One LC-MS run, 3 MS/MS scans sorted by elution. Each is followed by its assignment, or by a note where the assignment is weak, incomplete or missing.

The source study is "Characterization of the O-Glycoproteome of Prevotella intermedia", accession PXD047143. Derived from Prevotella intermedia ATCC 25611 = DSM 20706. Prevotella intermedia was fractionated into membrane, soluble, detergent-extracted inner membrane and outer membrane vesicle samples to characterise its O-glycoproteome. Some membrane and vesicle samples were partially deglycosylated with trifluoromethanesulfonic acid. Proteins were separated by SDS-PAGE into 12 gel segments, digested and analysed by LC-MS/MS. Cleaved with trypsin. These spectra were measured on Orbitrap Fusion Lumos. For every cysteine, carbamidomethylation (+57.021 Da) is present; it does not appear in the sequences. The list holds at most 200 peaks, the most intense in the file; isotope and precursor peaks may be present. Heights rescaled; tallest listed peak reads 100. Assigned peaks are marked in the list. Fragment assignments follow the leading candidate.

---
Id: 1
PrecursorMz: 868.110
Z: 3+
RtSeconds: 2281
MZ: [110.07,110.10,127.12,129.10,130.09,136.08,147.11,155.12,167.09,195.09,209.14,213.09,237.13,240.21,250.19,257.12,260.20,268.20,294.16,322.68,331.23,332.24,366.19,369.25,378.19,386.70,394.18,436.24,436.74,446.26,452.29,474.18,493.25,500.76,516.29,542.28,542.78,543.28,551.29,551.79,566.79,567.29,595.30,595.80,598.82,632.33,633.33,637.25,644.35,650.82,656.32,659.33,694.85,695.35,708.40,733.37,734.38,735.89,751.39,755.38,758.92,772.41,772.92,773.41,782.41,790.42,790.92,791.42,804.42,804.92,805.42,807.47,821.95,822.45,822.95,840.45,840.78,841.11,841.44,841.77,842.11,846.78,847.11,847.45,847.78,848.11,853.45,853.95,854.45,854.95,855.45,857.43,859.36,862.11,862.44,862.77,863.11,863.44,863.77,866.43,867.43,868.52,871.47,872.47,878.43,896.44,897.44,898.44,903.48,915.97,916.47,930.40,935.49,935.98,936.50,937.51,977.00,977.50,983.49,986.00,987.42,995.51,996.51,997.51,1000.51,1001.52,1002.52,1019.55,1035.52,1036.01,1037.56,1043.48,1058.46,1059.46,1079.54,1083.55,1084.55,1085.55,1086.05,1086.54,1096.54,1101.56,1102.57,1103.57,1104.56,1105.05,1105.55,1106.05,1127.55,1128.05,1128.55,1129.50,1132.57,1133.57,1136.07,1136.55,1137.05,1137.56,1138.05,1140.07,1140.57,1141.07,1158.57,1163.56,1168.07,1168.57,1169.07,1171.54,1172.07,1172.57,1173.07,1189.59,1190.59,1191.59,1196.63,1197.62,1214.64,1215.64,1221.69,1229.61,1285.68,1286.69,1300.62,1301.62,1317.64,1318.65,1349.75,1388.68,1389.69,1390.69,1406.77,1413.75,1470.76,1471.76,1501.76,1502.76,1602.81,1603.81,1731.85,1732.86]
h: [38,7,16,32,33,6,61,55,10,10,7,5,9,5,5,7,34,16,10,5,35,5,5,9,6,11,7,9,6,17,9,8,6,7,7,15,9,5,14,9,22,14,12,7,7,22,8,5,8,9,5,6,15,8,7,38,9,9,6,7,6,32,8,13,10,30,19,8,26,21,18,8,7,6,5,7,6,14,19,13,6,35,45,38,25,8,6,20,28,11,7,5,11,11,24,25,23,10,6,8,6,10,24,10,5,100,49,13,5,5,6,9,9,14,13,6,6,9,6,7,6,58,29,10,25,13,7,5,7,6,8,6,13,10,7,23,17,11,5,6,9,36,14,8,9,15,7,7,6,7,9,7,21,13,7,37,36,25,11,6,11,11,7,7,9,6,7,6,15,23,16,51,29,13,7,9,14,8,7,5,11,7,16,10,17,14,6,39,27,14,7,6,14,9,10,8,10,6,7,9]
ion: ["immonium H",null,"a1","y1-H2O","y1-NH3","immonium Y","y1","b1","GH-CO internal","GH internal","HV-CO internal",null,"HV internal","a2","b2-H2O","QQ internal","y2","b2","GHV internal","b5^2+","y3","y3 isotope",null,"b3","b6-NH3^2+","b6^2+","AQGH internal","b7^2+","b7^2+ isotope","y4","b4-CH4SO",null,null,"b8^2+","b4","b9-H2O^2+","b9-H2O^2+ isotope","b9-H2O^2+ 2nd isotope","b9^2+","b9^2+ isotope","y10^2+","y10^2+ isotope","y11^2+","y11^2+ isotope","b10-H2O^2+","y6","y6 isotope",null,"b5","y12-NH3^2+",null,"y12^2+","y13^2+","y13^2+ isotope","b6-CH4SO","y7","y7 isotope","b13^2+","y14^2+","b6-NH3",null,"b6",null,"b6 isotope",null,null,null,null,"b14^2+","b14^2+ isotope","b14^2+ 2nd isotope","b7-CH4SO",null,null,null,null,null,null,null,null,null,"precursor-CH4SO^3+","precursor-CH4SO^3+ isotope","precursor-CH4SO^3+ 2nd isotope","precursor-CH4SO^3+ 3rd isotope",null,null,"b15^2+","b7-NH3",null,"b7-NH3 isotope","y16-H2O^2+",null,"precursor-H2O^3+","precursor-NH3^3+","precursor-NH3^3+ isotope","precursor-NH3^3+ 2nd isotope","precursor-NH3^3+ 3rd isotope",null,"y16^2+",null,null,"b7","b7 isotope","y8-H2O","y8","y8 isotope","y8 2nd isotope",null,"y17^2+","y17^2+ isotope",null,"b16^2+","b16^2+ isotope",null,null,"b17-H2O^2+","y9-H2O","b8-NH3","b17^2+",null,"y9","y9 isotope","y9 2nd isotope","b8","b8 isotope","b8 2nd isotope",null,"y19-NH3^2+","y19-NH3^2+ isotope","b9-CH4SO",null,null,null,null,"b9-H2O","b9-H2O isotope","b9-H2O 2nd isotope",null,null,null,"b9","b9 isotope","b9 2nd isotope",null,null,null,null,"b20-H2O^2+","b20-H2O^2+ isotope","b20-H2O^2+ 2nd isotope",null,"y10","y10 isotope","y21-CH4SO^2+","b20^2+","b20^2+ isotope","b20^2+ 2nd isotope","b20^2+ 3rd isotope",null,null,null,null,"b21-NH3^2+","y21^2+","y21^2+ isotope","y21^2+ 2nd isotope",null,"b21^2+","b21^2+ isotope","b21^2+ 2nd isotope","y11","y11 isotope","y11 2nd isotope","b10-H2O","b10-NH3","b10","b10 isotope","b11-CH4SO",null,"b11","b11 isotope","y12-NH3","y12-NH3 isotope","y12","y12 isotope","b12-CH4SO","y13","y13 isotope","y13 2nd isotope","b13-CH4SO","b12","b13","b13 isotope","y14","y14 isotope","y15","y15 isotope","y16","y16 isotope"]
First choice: [Delta:H(2)C(2)]-KLTM[Oxidation]QQVETIAQGHVYTGEDALK (90%)
Modifications: an acetaldehyde adduct on the N-terminus and oxidation on M4 | Monoisotopic mass: 2601.3109 Da | Measured neutral mass: 2601.308 Da

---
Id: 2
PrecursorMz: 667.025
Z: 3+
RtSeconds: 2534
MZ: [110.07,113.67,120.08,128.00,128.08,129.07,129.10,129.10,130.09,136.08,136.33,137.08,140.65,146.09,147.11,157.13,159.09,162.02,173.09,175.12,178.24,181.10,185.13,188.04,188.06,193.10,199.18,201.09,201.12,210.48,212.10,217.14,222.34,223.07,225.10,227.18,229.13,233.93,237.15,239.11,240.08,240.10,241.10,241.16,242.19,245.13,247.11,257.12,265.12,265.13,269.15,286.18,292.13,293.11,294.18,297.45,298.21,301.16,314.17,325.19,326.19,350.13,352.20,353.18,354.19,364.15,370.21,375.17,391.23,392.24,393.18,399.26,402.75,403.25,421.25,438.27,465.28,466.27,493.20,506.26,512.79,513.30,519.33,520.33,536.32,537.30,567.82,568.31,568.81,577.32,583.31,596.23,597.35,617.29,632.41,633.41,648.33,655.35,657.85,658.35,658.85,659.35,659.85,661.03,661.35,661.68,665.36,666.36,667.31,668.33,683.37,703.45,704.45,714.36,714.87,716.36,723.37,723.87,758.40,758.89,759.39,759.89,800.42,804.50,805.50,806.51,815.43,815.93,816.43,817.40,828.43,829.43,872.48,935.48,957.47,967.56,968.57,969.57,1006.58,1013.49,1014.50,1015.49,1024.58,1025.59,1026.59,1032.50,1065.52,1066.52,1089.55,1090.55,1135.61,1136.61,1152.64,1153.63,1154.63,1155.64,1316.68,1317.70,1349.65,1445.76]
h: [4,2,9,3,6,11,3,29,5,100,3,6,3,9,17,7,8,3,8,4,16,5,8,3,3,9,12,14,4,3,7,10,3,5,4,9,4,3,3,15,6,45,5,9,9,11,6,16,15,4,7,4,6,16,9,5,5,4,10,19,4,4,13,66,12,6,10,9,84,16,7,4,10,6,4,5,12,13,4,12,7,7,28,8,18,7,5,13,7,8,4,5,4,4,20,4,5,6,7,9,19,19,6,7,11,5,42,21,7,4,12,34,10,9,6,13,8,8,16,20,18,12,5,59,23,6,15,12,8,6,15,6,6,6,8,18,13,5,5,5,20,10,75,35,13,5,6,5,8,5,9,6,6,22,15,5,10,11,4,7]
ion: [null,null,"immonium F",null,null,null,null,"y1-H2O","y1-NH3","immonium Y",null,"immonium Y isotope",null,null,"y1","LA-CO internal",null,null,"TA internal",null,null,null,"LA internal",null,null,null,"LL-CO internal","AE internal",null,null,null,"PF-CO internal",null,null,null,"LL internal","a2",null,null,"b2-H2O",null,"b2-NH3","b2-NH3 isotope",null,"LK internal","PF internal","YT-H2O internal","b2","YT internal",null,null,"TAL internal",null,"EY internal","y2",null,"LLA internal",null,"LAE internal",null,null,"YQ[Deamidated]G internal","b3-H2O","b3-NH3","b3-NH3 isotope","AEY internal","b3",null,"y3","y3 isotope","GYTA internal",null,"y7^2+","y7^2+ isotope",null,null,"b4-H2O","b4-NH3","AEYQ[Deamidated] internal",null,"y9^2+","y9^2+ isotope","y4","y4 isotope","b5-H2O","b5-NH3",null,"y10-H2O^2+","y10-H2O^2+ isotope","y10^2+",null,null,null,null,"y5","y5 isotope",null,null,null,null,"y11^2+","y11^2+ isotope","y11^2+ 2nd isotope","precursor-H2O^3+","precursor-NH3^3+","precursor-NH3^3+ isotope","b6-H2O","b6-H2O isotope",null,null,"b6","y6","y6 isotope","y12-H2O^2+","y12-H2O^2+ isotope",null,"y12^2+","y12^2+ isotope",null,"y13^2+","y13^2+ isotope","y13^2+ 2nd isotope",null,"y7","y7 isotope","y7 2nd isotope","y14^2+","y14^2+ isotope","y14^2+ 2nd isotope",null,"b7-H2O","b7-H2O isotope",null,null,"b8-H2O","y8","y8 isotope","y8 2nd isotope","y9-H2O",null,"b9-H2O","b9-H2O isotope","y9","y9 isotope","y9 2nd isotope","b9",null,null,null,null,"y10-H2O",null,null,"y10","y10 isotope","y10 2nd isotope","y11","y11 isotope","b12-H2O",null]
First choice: QQLLAEYQ[Deamidated]GYTALKPFK (99%)
Modifications: deamidation on Q8 | Monoisotopic mass: 1998.0462 Da | Measured neutral mass: 1998.053 Da

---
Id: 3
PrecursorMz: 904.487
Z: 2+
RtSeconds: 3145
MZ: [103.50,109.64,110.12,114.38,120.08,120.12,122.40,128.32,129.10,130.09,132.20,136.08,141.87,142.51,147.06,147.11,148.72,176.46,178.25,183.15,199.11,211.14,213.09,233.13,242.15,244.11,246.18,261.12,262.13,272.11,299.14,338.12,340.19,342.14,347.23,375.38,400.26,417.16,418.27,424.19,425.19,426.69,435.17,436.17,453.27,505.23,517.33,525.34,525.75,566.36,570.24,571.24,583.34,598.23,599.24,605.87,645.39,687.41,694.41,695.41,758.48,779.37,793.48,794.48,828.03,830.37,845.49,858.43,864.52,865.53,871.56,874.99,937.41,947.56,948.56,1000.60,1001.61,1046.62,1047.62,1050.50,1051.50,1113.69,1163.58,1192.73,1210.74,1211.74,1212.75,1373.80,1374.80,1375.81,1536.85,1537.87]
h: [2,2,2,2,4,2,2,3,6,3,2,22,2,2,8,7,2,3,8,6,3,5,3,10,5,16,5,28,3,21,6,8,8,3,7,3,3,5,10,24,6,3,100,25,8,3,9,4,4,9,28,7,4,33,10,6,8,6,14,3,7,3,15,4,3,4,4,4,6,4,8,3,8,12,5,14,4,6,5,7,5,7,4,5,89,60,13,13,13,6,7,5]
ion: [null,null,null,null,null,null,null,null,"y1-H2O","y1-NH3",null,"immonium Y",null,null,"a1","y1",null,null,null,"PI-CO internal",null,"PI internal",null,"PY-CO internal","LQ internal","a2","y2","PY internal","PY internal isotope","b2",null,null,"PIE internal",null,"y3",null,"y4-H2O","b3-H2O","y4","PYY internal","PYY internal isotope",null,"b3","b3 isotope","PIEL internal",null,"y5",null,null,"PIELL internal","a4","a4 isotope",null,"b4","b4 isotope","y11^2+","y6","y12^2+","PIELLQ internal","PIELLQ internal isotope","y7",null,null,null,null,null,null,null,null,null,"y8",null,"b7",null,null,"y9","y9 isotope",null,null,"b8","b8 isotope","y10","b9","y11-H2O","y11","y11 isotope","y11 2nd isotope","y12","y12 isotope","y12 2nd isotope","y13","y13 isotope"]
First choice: [Carbamyl]-MPYYPIELLQVATVK (40%) / [Carbamyl]-MPYYPLELLQVATVK (40%)
The I/L forms fit the peaks equally well.
Measured neutral mass: 1806.959 Da